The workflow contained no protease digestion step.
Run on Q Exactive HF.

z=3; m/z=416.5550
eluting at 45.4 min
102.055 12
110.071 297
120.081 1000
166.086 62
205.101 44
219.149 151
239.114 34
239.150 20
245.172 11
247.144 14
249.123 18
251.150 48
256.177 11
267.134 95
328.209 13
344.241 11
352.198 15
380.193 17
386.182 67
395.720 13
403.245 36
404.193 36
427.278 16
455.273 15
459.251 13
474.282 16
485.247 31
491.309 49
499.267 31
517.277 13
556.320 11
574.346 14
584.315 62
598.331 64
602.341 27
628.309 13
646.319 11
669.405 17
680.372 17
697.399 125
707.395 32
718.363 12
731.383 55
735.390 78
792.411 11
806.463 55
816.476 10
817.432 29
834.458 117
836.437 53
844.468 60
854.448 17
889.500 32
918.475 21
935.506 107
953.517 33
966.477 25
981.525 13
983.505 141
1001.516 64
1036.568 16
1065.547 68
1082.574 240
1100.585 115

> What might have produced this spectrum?
FVRAQELHTF - 0.99

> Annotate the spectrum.
- 102.055: imm E
- 110.071: imm H
- 120.081: imm F
- 166.086: y1
- 219.149: a2
- 239.114: int HT
- 247.144: b2
- 249.123: y2-H2O
- 251.150: int LH
- 256.177: int VR
- 267.134: y2
- 352.198: int LHT
- 380.193: int ELH
- 386.182: y3-H2O
- 403.245: b3
- 404.193: y3
- 455.273: int VRAQ
- 474.282: b4
- 485.247: int RAQE
- 499.267: y4-H2O
- 517.277: y4
- 574.346: a5
- 602.341: b5
- 628.309: y5-H2O
- 646.319: y5
- 731.383: b6
- 816.476: a7
- 844.468: b7
- 981.525: b8
- 983.505: y8-H2O
- 1001.516: y8
- 1065.547: b9-NH3
- 1082.574: b9
- 1100.585: y9

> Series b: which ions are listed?
b2, b3, b4, b5, b6, b7, b8 and b9.

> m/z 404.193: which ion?
m/z 404.193, ion y3, the last 3 residues (HTF), charge 1+.